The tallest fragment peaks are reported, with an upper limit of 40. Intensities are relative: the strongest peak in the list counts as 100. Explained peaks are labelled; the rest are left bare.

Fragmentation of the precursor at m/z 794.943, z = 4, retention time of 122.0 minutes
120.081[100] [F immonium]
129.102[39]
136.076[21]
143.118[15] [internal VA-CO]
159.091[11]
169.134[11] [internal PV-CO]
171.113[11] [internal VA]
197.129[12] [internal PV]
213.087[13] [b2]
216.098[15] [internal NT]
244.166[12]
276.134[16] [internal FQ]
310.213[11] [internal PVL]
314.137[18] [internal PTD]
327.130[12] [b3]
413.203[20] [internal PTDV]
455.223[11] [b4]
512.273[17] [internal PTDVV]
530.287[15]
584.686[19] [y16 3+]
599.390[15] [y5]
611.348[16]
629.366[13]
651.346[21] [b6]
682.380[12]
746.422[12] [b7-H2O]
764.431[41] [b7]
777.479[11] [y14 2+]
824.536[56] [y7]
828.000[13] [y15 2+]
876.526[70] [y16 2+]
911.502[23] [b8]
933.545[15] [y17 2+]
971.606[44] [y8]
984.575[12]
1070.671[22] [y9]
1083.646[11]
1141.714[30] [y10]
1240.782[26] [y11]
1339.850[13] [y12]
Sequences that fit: {"(+26.02)-EGNKPVLFQGNTNPTDVVVAVFPKPLITR": "85%"}
Mods: an acetaldehyde adduct on the N-terminus
Theoretical neutral mass: 3175.7394 Da
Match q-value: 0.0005
Source protein: Neuropilin-1 (NRP1, O14786)
Location: 374-402
Species: Homo sapiens

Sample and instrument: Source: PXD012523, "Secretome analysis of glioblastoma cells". The sample is from Homo sapiens. Recorded for this sample: strain: LN308 glioblastoma cell line; material: conditioned medium (secretome); medium: serum-free DMEM; extract: ethanol-precipitated proteins, tryptic digest. Proteolysis: trypsin. Spectra from Q Exactive, fragmentation method HCD.